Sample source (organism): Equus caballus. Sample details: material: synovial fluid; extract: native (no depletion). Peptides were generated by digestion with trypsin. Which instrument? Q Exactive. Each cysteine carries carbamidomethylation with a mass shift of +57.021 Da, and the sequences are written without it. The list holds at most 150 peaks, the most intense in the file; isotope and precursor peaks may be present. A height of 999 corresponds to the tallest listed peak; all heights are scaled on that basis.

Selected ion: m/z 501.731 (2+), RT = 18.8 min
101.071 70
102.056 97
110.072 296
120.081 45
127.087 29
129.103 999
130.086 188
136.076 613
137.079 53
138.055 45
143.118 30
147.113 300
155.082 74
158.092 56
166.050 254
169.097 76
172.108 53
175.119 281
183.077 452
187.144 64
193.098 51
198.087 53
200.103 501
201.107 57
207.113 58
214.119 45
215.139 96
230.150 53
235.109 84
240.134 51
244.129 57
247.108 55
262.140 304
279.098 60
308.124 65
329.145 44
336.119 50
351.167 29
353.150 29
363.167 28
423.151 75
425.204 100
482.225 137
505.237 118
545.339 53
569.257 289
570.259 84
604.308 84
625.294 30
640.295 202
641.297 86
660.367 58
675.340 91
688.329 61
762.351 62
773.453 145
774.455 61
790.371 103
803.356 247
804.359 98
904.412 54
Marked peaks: 147.113 y1; 262.140 y2; 425.204 y3; 482.225 y4; 569.257 y5; 640.295 y6; 803.356 y7; 200.103 b2; 363.167 b3; 129.103 y1-H2O; 130.086 y1-NH3; 244.129 y2-H2O; 183.077 b2-NH3; 172.108 a2; 207.113 internal-YA-CO; 235.109 internal-YA; 279.098 internal-YD; 308.124 internal-SGY; 336.119 internal-GYD; 423.151 internal-SGYD; 101.071 Q immonium; 136.076 Y immonium; 137.079 Y immonium 13C; 201.107 b2 13C; 570.259 y5 13C; 641.297 y6 13C; 804.359 y7 13C
Candidate sequences:
* AQYASGYDK | 99%
Share of listed intensity explained: 66%
Backbone bonds with an ion: 7 of 8
Neutral mass: 1001.447 Da
Order taken from the database: A1-Q2